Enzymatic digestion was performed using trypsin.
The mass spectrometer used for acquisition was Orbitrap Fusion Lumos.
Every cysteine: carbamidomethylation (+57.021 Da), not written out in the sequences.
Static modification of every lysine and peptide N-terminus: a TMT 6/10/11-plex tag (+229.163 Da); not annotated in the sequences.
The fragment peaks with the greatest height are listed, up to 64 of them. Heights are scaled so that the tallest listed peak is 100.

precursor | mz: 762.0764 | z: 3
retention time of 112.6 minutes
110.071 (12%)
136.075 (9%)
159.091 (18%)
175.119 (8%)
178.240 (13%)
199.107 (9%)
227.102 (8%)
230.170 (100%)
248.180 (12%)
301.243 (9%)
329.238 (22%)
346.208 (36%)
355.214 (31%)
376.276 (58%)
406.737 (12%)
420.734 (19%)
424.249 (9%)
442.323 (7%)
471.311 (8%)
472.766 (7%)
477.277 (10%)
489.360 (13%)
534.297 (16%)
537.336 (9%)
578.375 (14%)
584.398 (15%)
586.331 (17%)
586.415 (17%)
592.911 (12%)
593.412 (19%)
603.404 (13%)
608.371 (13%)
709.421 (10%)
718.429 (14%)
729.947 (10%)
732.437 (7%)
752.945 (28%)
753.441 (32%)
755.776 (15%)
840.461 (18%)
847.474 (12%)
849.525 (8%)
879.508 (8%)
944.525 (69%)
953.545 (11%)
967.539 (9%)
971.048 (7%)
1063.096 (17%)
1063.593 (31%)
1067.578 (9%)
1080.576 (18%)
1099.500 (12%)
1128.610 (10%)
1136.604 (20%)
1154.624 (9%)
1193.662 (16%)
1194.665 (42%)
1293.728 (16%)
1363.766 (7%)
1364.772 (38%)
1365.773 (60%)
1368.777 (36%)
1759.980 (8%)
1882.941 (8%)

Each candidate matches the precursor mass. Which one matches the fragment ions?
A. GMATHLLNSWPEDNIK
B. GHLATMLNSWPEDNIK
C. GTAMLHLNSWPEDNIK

B
Matched b and y fragment ions: 14 for A, 19 for B and 14 for C.

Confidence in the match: 99%
Explained peaks:
110.071: imm(H)
159.091: imm(W)
230.170: intact tag
346.208: b5-H2O(2+)
355.214: b5(2+)
376.276: y1
420.734: b6(2+)
424.249: b2
472.766: y6(2+)
477.277: b7(2+)
489.360: y2
534.297: b8(2+)
537.336: b3
603.404: y3
608.371: b4
709.421: b5
718.429: y4
840.461: b6
847.474: y5
944.525: y6
953.545: b7
1067.578: b8
1136.604: b9-H2O
1154.624: b9